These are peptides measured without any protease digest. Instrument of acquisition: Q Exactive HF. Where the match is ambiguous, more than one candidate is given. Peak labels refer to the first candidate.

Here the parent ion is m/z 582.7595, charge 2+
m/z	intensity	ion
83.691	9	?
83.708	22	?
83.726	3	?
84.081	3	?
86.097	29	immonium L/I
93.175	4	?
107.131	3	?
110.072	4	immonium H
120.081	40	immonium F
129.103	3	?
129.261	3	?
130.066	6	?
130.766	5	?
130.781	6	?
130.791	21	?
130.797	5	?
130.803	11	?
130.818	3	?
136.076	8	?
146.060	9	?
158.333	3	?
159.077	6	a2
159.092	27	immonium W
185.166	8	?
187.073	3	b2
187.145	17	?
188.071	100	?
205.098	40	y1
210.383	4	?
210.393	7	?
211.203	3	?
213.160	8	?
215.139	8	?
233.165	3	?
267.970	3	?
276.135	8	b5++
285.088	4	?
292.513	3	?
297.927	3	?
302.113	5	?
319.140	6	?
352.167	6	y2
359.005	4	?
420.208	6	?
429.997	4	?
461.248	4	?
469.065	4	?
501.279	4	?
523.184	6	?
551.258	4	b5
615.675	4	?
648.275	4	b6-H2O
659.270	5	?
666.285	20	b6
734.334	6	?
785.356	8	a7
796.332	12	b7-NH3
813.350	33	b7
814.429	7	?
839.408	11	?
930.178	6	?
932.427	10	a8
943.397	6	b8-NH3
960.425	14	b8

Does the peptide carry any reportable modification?
No, nothing to report.

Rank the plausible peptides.
DALNHDFFW (confidence 99%)

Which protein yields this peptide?
Cyclin-dependent kinase 9 (CDK9, P50750), residues 308 to 316.

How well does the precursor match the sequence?
The m/z should be 582.7591 in theory, so the error is +0.7 ppm.

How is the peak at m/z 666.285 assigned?
Assignment for m/z 666.285: b6, i.e. the first 6 residues (DALNHD), charge 1+.